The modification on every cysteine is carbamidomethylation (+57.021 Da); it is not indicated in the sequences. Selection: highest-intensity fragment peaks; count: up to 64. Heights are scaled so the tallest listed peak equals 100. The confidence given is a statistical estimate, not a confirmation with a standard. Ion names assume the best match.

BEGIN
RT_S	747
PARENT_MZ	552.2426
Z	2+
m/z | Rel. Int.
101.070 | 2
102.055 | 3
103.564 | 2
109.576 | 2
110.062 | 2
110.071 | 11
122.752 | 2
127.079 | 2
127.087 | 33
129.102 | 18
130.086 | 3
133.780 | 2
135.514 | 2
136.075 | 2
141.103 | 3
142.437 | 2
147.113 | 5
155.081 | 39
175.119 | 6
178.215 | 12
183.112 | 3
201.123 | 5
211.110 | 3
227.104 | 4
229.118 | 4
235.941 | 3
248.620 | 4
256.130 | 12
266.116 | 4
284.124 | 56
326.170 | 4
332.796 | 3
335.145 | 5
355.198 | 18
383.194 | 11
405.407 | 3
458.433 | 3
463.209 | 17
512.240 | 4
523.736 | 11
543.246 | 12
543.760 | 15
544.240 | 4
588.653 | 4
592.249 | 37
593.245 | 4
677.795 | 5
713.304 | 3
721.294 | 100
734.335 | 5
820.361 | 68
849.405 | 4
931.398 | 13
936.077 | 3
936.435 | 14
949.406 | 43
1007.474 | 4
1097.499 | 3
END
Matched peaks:
Q immonium: 101.070
E immonium: 102.055
a2: 127.087
b2: 155.081
y1: 175.119
internal-EV-CO: 201.123
internal-EV-H2O: 211.110
internal-PE: 227.104
internal-EV: 229.118
a3: 256.130
b3-H2O: 266.116
b3: 284.124
internal-PEV: 326.170
y2: 335.145
a4: 355.198
b4: 383.194
y3: 463.209
b5: 512.240
y8²⁺: 523.736
precursor-H2O²⁺: 543.246
y4: 592.249
y4+i: 593.245
y5: 721.294
y6: 820.361
y7-H2O: 931.398
y7: 949.406
Peptide call: GPEVEEQCR
Confidence: 99%
Competing matches: none
PTMs: only the fixed ones
Calculated monoisotopic mass: 1102.4713 Da
Bonds covered: 8 of 8

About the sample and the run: Synthetic tryptic peptide pools, 1 h LC gradient, Orbitrap Fusion Lumos, DDA with HCD, ion trap CID, ETD fragmentation methods. Peptide fragmentation: HCD. Origin: chemical peptide synthesis.